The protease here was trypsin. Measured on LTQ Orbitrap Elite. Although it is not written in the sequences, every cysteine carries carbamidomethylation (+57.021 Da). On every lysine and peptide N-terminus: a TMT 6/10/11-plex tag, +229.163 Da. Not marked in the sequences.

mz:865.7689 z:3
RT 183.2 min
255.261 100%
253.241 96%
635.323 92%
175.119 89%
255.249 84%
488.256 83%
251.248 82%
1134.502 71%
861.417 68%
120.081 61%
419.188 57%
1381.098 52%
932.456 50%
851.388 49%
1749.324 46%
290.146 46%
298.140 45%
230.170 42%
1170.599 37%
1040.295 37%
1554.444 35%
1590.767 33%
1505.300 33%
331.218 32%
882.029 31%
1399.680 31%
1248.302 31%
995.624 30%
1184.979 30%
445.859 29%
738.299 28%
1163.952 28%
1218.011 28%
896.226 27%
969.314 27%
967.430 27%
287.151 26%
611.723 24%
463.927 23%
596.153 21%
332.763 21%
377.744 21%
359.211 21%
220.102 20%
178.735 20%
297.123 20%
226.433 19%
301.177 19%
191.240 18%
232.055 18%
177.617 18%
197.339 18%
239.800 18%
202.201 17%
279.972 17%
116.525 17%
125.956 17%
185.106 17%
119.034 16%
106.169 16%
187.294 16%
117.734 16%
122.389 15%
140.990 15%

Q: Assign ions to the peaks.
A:
immonium F: 120.081
y1: 175.119
intact tag: 230.170
y2: 290.146
int(PEA): 298.140
a1: 331.218
b1: 359.211
y3: 419.188
b2: 488.256
b3: 635.323
y6: 738.299
y7: 851.388
b5: 861.417
b6: 932.456
y10: 1134.502

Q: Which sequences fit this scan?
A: EEFPEAIIFRPADIFGDEDR [0.99]

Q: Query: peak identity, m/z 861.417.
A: m/z 861.417: b5, the first 5 residues (EEFPE), charge 1+.